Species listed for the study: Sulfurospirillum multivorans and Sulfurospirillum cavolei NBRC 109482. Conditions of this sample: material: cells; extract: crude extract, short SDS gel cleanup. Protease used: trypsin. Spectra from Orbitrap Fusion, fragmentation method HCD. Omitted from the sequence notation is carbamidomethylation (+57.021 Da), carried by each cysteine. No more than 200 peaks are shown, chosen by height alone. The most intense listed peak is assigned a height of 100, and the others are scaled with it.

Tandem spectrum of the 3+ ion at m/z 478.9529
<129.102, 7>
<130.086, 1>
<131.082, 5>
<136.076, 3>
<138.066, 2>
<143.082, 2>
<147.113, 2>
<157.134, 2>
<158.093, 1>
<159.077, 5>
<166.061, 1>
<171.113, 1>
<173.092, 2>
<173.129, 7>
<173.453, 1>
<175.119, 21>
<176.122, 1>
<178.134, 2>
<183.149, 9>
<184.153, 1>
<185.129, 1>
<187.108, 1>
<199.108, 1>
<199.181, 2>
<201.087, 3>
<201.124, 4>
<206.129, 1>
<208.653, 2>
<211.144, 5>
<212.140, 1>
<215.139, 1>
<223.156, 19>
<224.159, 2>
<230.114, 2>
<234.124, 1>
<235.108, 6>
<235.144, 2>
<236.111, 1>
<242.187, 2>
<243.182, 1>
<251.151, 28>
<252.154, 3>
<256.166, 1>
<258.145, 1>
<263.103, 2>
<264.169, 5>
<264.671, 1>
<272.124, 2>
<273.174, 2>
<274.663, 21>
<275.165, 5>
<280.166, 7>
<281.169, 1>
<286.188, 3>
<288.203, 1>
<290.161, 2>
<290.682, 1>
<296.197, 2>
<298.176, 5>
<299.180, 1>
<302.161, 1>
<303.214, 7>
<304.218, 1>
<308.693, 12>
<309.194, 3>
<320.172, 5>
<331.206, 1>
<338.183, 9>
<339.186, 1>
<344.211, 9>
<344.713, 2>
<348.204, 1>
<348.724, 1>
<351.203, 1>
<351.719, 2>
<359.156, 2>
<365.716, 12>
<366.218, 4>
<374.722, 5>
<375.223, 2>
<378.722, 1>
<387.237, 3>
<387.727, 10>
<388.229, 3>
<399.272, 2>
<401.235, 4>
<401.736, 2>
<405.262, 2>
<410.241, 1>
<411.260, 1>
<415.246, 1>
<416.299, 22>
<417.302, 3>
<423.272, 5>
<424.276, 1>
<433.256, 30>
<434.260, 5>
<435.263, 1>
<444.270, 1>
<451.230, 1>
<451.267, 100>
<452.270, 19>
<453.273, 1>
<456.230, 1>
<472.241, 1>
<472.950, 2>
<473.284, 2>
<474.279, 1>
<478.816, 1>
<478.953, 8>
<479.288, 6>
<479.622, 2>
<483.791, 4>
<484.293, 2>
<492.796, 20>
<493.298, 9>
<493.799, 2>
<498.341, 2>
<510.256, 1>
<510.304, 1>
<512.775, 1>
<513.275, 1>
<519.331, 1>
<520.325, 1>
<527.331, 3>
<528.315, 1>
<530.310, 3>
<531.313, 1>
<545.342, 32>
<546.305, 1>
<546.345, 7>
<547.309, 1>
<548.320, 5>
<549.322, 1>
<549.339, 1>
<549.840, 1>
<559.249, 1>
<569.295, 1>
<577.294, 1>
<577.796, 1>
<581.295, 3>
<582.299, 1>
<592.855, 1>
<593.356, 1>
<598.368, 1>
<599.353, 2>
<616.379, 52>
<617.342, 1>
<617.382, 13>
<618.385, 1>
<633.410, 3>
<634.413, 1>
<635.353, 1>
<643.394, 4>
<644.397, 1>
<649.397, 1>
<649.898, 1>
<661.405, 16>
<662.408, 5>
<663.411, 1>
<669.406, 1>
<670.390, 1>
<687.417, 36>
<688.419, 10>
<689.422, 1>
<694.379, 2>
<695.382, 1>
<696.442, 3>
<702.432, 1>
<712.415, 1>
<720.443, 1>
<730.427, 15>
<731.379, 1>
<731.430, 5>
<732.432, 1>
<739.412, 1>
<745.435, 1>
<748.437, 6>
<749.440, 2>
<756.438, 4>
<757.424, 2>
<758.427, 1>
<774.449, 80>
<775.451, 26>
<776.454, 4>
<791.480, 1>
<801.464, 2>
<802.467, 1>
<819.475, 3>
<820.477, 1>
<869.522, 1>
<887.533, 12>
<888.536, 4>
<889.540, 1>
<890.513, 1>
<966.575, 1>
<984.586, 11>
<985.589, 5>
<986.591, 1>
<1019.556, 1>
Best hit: HLSLPLSAAEIKR (99%)
Molecular formula: C64H111N19O18 | Share of listed intensity explained: 91% | Bonds covered: 12 of 12 | From protein: Ribose-phosphate pyrophosphokinase (prs, A0AA86AJZ7) | Location: 22-34 | Protein's organism: Sulfurospirillum multivorans | Order not fixed by the main ion series: none
Fragment assignments: 131.08: internal SA-CO, 143.08: internal AA, 158.09: y1-NH3, 159.08: internal SA, 173.09: internal AE-CO, 173.13: internal LS-CO, 175.12: y1, 176.12: y1 M+1, 183.15: internal LP-CO, 184.15: internal LP-CO M+1, 201.09: internal AE, 201.12: internal LS, 208.65: y3++, 211.14: internal LP, 223.16: a2, 224.16: a2 M+1, 230.11: internal SAA, 242.19: internal IK, 251.15: b2, 252.15: b2 M+1, 264.17: y4-H2O++, 264.67: y4-H2O++ M+1, 272.12: internal AAE, 273.17: y4++, 274.66: b5++, 275.17: b5++ M+1, 280.17: internal SLP-H2O, 281.17: internal SLP-H2O M+1, 286.19: y2-NH3, 298.18: internal SLP, 299.18: internal SLP M+1, 303.21: y2, 304.22: y2 M+1, 308.69: y5++, 309.19: y5++ M+1, 320.17: b3-H2O, 331.21: b6++, 338.18: b3, 339.19: b3 M+1, 344.21: y6++, 344.71: y6++ M+1, 359.16: internal SAAE, 365.72: b7-H2O++, 366.22: b7-H2O++ M+1, 374.72: b7++, 375.22: b7++ M+1, 378.72: y7-H2O++, 387.73: y7++, 388.23: y7++ M+1, 399.27: y3-NH3, 401.24: b8-H2O++, 401.74: b8-H2O++ M+1, 410.24: b8++, 411.26: internal LSLP, 416.30: y3, 417.30: y3 M+1, 423.27: a4, 424.28: a4 M+1, 433.26: b4-H2O, 434.26: b4-H2O M+1, 435.26: b4-H2O M+2, 444.27: y8++, 451.27: b4, 452.27: b4 M+1, 453.27: b4 M+2, 472.95: p-H2O+++, 473.28: p-H2O+++ M+1, 478.95: p+++, 479.29: p+++ M+1, 479.62: p+++ M+2, 483.79: y9-H2O++, 484.29: y9-H2O++ M+1, 492.80: y9++, 493.30: y9++ M+1, 493.80: y9++ M+2, 520.33: a5, 527.33: y4-H2O, 528.32: y4-NH3, 530.31: b5-H2O, 531.31: b5-H2O M+1, 545.34: y4, 546.35: y4 M+1, 548.32: b5, 549.32: b5 M+1, 549.34: y10++, 549.84: y10++ M+1, 569.30: internal PLSAAE, 592.86: y11++, 593.36: y11++ M+1, 598.37: y5-H2O, 599.35: y5-NH3, 616.38: y5, 617.38: y5 M+1, 618.39: y5 M+2, 633.41: a6, 634.41: a6 M+1, 643.39: b6-H2O, 644.40: b6-H2O M+1, 649.40: y12++, 649.90: y12++ M+1, 661.41: b6, 662.41: b6 M+1, 663.41: b6 M+2, 669.41: y6-H2O, 670.39: y6-NH3, 687.42: y6, 688.42: y6 M+1, 689.42: y6 M+2, 720.44: a7, 730.43: b7-H2O, 731.43: b7-H2O M+1, 732.43: b7-H2O M+2, 748.44: b7, 749.44: b7 M+1, 756.44: y7-H2O, 757.42: y7-NH3, 758.43: y7-NH3 M+1, 774.45: y7, 775.45: y7 M+1, 776.45: y7 M+2, 791.48: a8, 801.46: b8-H2O, 802.47: b8-H2O M+1, 819.48: b8, 820.48: b8 M+1, 869.52: y8-H2O, 887.53: y8, 888.54: y8 M+1, 889.54: y8 M+2, 890.51: b9, 966.58: y9-H2O, 984.59: y9, 985.59: y9 M+1, 986.59: y9 M+2, 1019.56: b10